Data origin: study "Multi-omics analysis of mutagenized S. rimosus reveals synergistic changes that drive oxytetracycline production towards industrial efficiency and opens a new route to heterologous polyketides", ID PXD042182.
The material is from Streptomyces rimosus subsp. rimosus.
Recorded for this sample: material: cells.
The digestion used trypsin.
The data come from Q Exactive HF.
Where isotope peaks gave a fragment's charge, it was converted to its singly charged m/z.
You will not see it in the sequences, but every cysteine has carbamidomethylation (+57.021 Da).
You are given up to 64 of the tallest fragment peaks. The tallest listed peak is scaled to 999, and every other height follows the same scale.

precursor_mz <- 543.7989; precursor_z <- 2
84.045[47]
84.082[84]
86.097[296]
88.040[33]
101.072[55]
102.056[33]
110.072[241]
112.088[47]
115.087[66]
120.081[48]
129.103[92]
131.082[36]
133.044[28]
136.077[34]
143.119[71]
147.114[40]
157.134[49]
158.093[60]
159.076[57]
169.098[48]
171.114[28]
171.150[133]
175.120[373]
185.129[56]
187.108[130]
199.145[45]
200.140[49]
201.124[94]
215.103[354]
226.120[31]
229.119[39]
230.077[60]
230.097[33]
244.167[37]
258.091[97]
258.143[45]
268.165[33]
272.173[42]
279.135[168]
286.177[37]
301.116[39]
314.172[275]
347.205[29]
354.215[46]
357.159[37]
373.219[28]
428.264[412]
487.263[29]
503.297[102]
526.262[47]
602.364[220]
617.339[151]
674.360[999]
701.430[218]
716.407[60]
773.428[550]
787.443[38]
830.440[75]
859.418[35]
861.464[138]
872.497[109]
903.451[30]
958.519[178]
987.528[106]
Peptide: VDVVGGNVATR, very strong, 99%
Elemental formula: C45H79N15O16; Calculated mass: 1085.5829 Da; Cleavages seen: 7 of 10; Order not shown by the fragments: G6-V8, A9-T10
Marked peaks: 175.120 [y1], 347.205 [y3], 617.339 [y6], 674.360 [y7], 773.428 [y8], 872.497 [y9], 987.528 [y10], 215.103 [b2], 314.172 [b3], 158.093 [y1-NH3], 428.264 [y4-H2O], 187.108 [a2], 286.177 [a3], 143.119 [int. VA-CO], 171.114 [int. VA], 171.150 [int. VV-CO], 199.145 [int. VV], 88.040 [imm. D], 112.088 [imm. R-NH3]